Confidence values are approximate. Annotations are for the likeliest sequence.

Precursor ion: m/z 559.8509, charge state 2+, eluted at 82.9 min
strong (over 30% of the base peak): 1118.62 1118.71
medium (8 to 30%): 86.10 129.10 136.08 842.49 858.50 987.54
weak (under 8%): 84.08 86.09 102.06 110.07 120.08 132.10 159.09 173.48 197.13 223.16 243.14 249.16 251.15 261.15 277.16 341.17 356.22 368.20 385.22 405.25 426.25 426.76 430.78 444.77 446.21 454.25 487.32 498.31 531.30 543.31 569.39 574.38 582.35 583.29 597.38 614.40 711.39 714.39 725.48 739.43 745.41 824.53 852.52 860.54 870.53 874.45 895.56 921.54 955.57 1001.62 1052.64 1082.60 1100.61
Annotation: 385.22 b3 +RLD | 498.31 b4 +I | 597.38 b5 +V | 725.48 b6 +K | 444.77 b7 2+ +Y | 1001.62 b8 +L | 368.20 b3-NH3 | 870.53 b7-H2O | 569.39 a5 | 1118.71 parent | 84.08 Imm-K-NH3 | 86.10 Imm-L/I | 136.08 Imm-Y
Candidate peptides:
- RLDIVKYLV, probable, 90%
Mods: none; Chemical formula: C53H91N13O13; Calculated mass: 1117.6859 Da; Intensity explained: 34%; Bonds covered: 6 of 8; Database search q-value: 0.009; Species: Homo sapiens; Neutral mass: 1117.687 Da

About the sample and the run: Sample: Homo sapiens. Sample conditions: run type: fraction series; strain: SK-N-MC expressing HLA-A*02:01; material: cells; health: Ewing sarcoma; treatment: untreated; extract: HLA class I peptides (bb7.2 immunoprecipitation); fraction: 4. The workflow contained no protease digestion step. Spectra from Orbitrap Fusion.